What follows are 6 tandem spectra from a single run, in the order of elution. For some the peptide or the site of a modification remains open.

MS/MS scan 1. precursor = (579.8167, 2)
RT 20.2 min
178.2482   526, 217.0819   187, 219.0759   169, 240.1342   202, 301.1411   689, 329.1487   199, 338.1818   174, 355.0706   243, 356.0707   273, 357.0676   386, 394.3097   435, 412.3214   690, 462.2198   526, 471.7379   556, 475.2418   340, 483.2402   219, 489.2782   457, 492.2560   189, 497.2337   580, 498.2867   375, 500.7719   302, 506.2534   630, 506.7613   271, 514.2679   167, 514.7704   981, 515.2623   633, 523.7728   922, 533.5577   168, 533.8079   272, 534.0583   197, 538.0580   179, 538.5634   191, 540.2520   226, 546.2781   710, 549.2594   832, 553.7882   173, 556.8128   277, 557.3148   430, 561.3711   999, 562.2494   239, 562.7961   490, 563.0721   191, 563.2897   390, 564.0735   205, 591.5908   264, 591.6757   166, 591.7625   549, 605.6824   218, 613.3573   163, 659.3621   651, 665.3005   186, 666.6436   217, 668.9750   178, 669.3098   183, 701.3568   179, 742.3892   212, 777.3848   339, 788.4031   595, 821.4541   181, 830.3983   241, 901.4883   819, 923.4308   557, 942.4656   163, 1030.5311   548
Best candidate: KELELAHRY 99%
Explained peaks: 240.1342: b2-H2O, 338.1818: y2, 475.2418: y3, 483.2402: b4-NH3, 489.2782: b8++, 506.7613: y8-H2O++, 546.2781: y4, 613.3573: b5, 659.3621: y5, 788.4031: y6, 821.4541: b7, 901.4883: y7, 1030.5311: y8

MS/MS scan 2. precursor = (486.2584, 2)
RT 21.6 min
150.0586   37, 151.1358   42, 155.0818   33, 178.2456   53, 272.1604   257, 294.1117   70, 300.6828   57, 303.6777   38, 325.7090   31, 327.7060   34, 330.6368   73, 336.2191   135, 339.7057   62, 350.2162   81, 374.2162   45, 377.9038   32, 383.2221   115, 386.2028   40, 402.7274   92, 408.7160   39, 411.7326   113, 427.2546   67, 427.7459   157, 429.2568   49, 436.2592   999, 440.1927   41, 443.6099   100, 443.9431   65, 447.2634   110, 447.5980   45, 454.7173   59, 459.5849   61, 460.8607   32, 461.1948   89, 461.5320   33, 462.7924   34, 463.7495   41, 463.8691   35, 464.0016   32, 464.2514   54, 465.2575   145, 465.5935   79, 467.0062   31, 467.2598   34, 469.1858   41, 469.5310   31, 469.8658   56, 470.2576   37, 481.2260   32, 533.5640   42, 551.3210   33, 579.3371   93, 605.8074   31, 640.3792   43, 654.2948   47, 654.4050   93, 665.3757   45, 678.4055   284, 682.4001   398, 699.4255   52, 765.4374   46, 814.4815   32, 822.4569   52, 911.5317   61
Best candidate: HRTALVSGM 99%
Explained peaks: 150.0586: y1, 294.1117: y3, 339.7057: b6++, 374.2162: b7-H2O++, 383.2221: b7++, 402.7274: b8-H2O++, 411.7326: b8++, 579.3371: b5, 678.4055: b6, 765.4374: b7, 822.4569: b8

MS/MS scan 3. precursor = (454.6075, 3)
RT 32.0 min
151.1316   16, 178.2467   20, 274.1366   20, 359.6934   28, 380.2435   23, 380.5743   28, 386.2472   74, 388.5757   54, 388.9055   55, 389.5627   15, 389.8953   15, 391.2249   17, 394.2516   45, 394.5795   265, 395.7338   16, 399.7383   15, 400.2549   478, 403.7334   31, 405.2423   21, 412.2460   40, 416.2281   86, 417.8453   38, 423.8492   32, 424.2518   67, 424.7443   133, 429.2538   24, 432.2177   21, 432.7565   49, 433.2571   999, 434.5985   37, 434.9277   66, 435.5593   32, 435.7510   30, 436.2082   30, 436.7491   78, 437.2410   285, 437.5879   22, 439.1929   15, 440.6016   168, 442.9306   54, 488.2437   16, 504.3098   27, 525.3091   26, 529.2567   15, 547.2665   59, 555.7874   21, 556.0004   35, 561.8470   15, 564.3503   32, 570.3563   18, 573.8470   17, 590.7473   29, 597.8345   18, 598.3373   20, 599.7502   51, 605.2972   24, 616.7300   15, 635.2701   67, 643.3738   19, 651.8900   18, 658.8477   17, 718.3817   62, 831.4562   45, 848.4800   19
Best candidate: RRRLSELLRY 60%
Explained peaks: 391.2249: b6-NH3++, 399.7383: b6++, 433.2571: y3-H2O, 504.3098: b8-NH3++, 525.3091: y8++, 564.3503: y4

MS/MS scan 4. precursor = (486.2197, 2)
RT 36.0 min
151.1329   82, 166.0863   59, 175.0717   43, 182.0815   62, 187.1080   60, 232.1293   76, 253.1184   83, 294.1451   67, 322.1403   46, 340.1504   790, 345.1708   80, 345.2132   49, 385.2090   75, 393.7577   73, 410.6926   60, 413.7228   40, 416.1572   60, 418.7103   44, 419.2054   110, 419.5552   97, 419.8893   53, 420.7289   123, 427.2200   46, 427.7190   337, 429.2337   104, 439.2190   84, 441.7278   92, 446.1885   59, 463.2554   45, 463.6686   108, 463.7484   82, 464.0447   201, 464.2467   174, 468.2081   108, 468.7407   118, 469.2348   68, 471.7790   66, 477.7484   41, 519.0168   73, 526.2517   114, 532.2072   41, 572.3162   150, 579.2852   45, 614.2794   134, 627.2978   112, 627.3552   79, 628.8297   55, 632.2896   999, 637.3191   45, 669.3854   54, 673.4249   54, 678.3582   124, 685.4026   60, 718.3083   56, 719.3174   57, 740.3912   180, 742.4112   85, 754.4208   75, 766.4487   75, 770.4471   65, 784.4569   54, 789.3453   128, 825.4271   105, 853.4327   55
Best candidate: SETQSVSSF 98%
Explained peaks: 166.0863: y1, 253.1184: y2, 322.1403: y3-H2O, 340.1504: y3, 439.2190: y4, 446.1885: b4, 526.2517: y5, 614.2794: b6-H2O, 632.2896: b6, 719.3174: b7

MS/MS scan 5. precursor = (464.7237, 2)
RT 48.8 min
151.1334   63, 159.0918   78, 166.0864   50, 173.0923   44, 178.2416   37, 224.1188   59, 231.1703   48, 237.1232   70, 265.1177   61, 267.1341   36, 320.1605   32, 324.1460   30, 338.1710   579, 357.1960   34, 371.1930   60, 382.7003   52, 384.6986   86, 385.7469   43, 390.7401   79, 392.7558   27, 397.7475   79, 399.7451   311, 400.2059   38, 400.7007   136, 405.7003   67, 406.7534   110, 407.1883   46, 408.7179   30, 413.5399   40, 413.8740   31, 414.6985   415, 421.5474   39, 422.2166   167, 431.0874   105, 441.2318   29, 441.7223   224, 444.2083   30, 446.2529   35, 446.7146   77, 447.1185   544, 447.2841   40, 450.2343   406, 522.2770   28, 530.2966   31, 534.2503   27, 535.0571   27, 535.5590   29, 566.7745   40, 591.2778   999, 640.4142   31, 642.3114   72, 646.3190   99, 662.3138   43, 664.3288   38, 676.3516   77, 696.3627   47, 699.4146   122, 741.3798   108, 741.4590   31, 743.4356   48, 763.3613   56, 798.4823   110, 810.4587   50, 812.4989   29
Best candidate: TYPTGAATF 95%
Explained peaks: 166.0864: y1, 237.1232: a2, 265.1177: b2, 267.1341: y2, 320.1605: y3-H2O, 338.1710: y3, 591.2778: b6, 646.3190: y7-H2O, 662.3138: b7, 664.3288: y7, 763.3613: b8

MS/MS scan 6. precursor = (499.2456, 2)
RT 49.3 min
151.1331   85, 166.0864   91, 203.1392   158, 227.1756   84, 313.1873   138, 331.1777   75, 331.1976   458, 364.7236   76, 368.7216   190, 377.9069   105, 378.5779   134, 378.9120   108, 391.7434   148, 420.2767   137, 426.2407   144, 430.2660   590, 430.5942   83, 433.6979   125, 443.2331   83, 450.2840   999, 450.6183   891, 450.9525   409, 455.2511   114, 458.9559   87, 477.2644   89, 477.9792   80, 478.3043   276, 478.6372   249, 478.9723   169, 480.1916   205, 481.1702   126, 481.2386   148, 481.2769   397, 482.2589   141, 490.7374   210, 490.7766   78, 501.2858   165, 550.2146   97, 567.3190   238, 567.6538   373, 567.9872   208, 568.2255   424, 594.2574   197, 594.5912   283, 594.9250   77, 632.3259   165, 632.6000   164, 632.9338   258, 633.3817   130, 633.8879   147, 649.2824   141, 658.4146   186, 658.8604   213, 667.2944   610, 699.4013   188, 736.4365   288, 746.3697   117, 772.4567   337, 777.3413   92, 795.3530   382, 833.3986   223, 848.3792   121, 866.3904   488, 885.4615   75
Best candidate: SYTSEVQAI 99%
Explained peaks: 203.1392: y2, 313.1873: y3-H2O, 331.1976: y3, 430.2660: y4, 490.7374: p-NH3++, 550.2146: b5-H2O, 568.2255: b5, 649.2824: b6-H2O, 667.2944: b6, 777.3413: b7-H2O, 795.3530: b7, 848.3792: b8-H2O, 866.3904: b8

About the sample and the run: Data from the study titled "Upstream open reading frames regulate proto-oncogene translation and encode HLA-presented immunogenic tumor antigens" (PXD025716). Sample from Homo sapiens. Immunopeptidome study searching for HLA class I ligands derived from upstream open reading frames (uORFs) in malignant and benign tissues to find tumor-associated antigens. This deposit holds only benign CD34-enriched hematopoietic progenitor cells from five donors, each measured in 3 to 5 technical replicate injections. HLA class I immunoaffinity purification with pan-HLA antibody W6/32 from CD34-enriched progenitor cells; peptides separated on 25 cm PepMap nano-LC column, 90 min gradient, Orbitrap Fusion Lumos, data-dependent top-speed CID, m/z 400–650. Conditions of this sample: material: CD34-enriched hematopoietic progenitor cells from mobilized blood; clinical group: benign (no hematological malignancy); extract: HLA class I peptides (W6/32 immunoaffinity); method: nano-LC-MS/MS, Orbitrap Fusion Lumos, CID, positive. Was there a digestion step? No, the peptides were measured without protease treatment. The method of fragmentation was CID.